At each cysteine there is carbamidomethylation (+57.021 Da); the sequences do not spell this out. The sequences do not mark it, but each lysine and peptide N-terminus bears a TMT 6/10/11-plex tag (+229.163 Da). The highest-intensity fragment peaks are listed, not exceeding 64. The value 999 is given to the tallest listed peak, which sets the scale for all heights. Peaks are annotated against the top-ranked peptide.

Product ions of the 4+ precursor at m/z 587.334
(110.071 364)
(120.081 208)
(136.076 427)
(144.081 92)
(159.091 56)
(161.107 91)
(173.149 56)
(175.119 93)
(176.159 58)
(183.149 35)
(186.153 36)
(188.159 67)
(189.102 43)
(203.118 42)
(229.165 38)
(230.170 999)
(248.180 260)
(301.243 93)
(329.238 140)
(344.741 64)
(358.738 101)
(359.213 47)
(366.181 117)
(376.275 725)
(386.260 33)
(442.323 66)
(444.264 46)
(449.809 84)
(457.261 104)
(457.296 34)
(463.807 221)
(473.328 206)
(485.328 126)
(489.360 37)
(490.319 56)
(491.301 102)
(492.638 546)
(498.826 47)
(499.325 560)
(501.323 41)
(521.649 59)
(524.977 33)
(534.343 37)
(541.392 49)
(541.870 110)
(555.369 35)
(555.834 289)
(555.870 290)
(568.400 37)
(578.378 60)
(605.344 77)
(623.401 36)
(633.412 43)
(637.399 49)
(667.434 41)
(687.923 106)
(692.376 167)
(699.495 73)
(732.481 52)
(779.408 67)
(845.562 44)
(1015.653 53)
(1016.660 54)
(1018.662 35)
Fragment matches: immonium F at 120.081, immonium Y at 136.076, whole tag at 230.170, b2 2+ at 358.738, b1 at 359.213, y1 at 376.275, b4 2+ at 463.807, b5-H2O 2+ at 490.319, y2 at 491.301, b5 2+ at 499.325, b6 2+ at 555.870, internal KPL at 568.400, y3 at 605.344, b7 2+ at 637.399, y4 at 692.376, y5 at 779.408
ID: EKPLALYM(ox)FSSNDK [fairly confident, 90%]
Elemental formula: C98[13C]12H175N20[15N]3O30S; Share of listed intensity explained: 49%; Bonds covered: 11 of 13; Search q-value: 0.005; Species: Homo sapiens; Measured neutral mass: 2345.307 Da

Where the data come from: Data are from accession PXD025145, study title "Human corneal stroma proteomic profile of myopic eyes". Species sampled: Homo sapiens. Sample details: run type: fraction series; material: corneal stroma tissue (surgical lenticule); clinical group: myopia; tmt channels: low myopia (3 pools) and high myopia (3 pools); fraction: fraction 14. Proteolysis was carried out with trypsin. The spectra come from Q Exactive, and fragmentation was by HCD.